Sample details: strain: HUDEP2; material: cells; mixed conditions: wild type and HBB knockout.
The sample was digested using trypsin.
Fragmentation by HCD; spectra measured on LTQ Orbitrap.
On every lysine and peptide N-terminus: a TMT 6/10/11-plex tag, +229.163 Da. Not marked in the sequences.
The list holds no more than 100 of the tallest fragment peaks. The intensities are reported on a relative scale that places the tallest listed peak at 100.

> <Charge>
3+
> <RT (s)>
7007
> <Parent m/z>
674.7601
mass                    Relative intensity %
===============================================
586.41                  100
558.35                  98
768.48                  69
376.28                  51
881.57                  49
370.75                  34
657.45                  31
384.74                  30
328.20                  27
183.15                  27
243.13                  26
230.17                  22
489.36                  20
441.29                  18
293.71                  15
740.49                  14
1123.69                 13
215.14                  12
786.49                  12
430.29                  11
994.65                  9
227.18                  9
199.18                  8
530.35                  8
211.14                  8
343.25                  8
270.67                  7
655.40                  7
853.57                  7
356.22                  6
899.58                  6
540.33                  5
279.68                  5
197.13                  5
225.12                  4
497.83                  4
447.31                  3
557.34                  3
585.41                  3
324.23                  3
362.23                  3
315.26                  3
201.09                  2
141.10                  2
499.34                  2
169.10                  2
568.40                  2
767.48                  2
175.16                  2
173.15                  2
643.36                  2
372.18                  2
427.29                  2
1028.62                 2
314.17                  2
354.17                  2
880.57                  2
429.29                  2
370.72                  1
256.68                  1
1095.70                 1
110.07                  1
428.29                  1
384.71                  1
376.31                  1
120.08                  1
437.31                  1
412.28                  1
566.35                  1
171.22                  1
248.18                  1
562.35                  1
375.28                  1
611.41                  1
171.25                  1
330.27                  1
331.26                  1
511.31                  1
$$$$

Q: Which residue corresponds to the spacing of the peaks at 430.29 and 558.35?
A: gap=128.06; residue=glutamine (Q); residue mass=128.06

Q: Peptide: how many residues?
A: A total of 14 residues.

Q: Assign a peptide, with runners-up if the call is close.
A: LSQPILLELEAPLK (0.99)

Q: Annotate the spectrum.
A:
376.28,y1
489.36,y2
586.41,y3
293.71,y3++
657.45,y4
786.49,y5
899.58,y6
1028.62,y7
343.25,b1
430.29,b2
558.35,b3
655.40,b4
768.48,b5
881.57,b6
994.65,b7
1123.69,b8
568.40,y3-H2O
384.74,y5-H2O++
441.29,y6-H2O++
562.35,y8-H2O++
412.28,b2-H2O
540.33,b3-H2O
315.26,a1
530.35,a3
740.49,a5
853.57,a6
1095.70,a8
141.10,internal AP-CO
169.10,internal AP
183.15,internal PI-CO
199.18,internal IL-CO
201.09,internal EA
211.14,internal PI
215.14,internal LE-CO
225.12,internal LE-H2O
227.18,internal IL
243.13,internal LE
314.17,internal LEA
324.23,internal PIL
354.17,internal ELE-H2O
356.22,internal LLE
372.18,internal ELE
437.31,internal PILL
566.35,internal PILLE
230.17,tag ion

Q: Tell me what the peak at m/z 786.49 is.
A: m/z 786.49 = y5; the last 5 residues (EAPLK), charge 1+.